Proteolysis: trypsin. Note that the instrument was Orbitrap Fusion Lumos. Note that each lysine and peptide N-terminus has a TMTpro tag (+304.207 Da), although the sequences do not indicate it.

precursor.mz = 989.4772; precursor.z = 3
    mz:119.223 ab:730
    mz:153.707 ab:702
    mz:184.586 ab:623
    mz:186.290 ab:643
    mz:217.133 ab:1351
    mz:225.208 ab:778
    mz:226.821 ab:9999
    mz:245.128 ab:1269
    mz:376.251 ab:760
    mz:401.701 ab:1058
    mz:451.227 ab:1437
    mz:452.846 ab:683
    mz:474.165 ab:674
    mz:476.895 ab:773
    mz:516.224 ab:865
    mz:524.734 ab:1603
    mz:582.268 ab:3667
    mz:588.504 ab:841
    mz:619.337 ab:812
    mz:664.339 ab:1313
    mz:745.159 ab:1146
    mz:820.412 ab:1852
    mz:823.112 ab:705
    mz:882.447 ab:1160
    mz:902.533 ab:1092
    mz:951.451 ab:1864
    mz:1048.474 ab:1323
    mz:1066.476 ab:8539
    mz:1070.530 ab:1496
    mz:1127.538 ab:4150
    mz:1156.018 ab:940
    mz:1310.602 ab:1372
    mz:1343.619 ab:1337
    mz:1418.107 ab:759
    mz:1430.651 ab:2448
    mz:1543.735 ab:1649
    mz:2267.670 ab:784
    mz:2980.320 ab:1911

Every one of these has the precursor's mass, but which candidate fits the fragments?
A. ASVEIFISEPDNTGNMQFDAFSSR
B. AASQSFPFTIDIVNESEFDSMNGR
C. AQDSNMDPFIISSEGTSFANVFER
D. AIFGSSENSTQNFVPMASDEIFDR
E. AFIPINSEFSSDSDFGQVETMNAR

Which one? C, AQDSNMDPFIISSEGTSFANVFER. Totals of matched b and y ions: 1 for A, 1 for B, 14 for C, 1 for D and 2 for E.

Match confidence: confident, 99%
Fragment matches: internal PF-CO 217.133, internal PF 245.128, b1 376.251, y3 451.227, b3 619.337, y5 664.339, b5 820.412, y7 882.447, b6 951.451, b7-H2O 1048.474, b7 1066.476, y9 1070.530, y10 1127.538, b9 1310.602, y12 1343.619, y13 1430.651, y14 1543.735